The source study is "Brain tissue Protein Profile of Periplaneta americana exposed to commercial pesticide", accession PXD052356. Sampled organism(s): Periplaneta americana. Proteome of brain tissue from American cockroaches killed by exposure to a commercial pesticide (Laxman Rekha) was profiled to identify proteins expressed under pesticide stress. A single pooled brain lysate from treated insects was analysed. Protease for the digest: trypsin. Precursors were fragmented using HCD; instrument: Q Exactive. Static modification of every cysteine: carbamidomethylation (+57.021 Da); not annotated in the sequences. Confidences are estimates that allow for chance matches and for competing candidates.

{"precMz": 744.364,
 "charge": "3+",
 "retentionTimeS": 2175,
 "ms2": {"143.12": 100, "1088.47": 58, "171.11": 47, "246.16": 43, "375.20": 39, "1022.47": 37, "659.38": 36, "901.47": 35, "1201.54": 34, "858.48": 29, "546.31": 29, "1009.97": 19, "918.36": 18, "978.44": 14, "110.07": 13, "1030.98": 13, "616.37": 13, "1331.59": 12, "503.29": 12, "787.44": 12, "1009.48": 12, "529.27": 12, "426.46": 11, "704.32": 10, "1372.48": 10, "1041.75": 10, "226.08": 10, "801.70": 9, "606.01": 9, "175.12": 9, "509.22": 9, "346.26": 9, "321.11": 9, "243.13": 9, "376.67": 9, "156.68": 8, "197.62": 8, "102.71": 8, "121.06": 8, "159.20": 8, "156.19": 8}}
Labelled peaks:
175.12  y1 +R
246.16  y2 +A
375.20  y3 +E
546.31  y4 +K(carb)
659.38  y5 +L
787.44  y6 +Q
901.47  y7 +N
1030.98  y17++
171.11  b2 +GL
509.22  b9++
1088.47  b10 +A
1201.54  b11 +L
529.27  y4-NH3
1022.47  y17-NH3++
143.12  a2
243.13  int. LE
Leading candidate: GLADEERMDALENQLK(carb)EAR [0.90]
Mods: carbamylation on K16
Chemical formula: C90H151N29O35S
Calculated mass: 2230.0648 Da
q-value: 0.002
Order taken from the database: G1-L2, A3-D9